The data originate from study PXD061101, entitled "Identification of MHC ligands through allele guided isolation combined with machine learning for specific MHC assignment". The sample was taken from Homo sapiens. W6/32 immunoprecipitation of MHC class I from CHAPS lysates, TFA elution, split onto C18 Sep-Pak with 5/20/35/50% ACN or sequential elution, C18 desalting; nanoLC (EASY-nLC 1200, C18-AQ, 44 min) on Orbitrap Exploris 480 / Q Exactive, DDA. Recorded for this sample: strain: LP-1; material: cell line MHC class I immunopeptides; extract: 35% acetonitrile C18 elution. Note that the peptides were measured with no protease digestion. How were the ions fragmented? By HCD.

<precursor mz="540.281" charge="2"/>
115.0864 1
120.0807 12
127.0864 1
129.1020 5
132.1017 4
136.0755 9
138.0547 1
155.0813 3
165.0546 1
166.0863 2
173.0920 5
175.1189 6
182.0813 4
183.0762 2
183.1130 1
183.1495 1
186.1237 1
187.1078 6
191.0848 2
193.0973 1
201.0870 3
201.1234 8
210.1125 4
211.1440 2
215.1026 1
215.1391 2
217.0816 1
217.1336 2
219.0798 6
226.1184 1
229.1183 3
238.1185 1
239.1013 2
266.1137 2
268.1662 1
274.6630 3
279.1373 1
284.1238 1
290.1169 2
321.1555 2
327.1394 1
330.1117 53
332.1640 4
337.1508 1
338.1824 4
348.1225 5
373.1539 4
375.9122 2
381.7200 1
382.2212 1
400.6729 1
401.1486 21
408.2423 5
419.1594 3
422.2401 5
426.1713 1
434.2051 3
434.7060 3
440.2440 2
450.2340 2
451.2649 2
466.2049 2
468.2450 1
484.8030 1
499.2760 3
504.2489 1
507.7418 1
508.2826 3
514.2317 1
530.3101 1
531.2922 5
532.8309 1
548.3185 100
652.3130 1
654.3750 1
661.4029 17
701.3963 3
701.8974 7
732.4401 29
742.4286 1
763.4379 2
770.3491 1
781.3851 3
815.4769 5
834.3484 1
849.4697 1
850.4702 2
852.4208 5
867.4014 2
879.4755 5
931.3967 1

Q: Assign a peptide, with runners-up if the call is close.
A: EAM[+15.9949]ALPLYR
P(correct): 0.99

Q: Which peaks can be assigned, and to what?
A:
mz,ion
548.3185,y4
330.1117,b3-H2O
732.4401,y6
401.1486,b4-H2O
661.4029,y5
136.0755,immonium Y
219.0798,int. AM[+15.9949]
175.1189,y1
173.0920,a2
531.2922,y4-NH3
348.1225,b3
815.4769,y7-CH4SO
408.2423,y7-CH4SO²⁺
879.4755,y7
338.1824,y2
332.1640,int. M[+15.9949]AL
419.1594,b4
201.0870,b2
274.6630,y4²⁺
508.2826,parent-CH4SO²⁺
183.0762,b2-H2O
290.1169,int. AM[+15.9949]A
440.2440,y7²⁺
451.2649,y3
321.1555,y2-NH3
211.1440,int. LP
191.0848,int. AM[+15.9949]-CO
468.2450,b5-CH4SO
284.1238,b3-CH4SO
514.2317,b5-H2O
530.3101,y4-H2O
183.1495,int. LP-CO

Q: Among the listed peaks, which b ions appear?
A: b2, b3 and b4.